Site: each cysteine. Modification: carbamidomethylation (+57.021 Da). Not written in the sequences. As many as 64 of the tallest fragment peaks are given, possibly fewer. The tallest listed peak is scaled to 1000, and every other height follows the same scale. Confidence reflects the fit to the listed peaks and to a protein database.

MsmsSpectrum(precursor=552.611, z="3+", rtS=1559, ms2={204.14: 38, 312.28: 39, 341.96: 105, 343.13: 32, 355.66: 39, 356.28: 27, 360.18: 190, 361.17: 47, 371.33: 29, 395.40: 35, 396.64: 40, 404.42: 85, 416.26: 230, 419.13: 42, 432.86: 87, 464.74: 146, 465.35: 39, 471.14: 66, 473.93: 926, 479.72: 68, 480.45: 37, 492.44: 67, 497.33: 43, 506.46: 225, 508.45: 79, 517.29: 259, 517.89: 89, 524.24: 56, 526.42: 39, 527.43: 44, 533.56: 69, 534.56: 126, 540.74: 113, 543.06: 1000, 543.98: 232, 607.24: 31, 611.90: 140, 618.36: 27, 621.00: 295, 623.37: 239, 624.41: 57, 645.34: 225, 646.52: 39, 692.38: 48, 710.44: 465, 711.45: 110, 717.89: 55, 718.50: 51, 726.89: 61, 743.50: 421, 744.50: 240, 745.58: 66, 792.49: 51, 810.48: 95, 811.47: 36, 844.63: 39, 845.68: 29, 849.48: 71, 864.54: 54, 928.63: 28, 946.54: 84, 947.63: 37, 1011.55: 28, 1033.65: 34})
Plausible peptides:
1) PAHAFVSPGFTQPDGK (confidence 99%)
Modified residues: none
Chemical formula: C76H110N20O22
Calculated monoisotopic mass: 1654.8104 Da
Intensity explained: 55%
Taxon: Bacillus subtilis
Stretches of unproven order: P1-F5, T11-Q12, P13-D14, G15-K16
Peaks accounted for: 204.14 y2; 416.26 y4; 645.34 y6; 792.49 y7; 849.48 y8; 946.54 y9; 473.93 y9++; 1033.65 y10; 517.29 y10++; 524.24 b5; 623.37 b6; 312.28 b6++; 710.44 b7; 404.42 b8++; 864.54 b9; 432.86 b9++; 1011.55 b10; 506.46 b10++; 621.00 b12++; 726.89 b14++; 464.74 y9-H2O++; 360.18 b4-NH3; 692.38 b7-H2O; 611.90 b12-H2O++; 361.17 b4-NH3 13C; 624.41 b6 13C; 646.52 y6 13C; 711.45 b7 13C; 947.63 y9 13C

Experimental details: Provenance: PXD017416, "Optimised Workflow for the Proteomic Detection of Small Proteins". The biological material was derived from Bacillus subtilis subsp. subtilis str. 168. The sample: strain: 168 trp+; material: cells (intracellular proteins); extract: Lys-C digest; method: LTQ Orbitrap Elite, CID. The peptide ions were fragmented by CID. Low-resolution MS/MS; allow 0.5 m/z on fragment masses.